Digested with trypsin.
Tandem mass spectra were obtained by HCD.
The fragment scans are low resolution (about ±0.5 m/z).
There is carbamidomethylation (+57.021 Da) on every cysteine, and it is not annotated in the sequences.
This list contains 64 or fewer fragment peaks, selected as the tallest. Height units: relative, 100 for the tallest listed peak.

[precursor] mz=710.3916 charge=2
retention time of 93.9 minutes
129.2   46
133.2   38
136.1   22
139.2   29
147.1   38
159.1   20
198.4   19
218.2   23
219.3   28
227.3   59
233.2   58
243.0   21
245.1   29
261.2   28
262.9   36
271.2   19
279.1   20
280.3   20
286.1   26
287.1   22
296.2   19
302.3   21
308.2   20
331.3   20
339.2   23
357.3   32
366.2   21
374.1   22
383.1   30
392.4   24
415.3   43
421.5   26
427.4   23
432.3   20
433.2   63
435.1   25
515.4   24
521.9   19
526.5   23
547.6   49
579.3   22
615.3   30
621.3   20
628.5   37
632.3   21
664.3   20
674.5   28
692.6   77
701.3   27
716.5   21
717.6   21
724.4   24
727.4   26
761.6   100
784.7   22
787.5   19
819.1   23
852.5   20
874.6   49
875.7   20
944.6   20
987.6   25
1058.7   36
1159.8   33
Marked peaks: 761.6 y_7; 433.2 b_4; 233.2 a_2; 547.6 y_5; 874.6 y_8; 129.2 y_1-H2O; 415.3 b_4-H2O; 147.1 y_1; 1058.7 y_10; 1159.8 y_11; 261.2 b_2; 701.3 p-H2O 2+; 987.6 y_9; 218.2 y_2; 875.7 y_8 M+1; 432.3 y_4; 331.3 y_3
ID: METALLTLDTLAK
Confidence in the match: 0.99
Next best: none
Elemental formula: C62H110N14O21S | Precursor mass error: -0.3 ppm | Backbone bonds with an ion: 10 of 12 | From protein: YbjN domain-containing protein (DR_1245, Q9RUY5) | Protein's organism: Deinococcus radiodurans | Measured neutral mass: 1418.769 Da | Termini: one end was not made by the enzyme | Order not fixed by the main ion series: M1-E2, T7-L8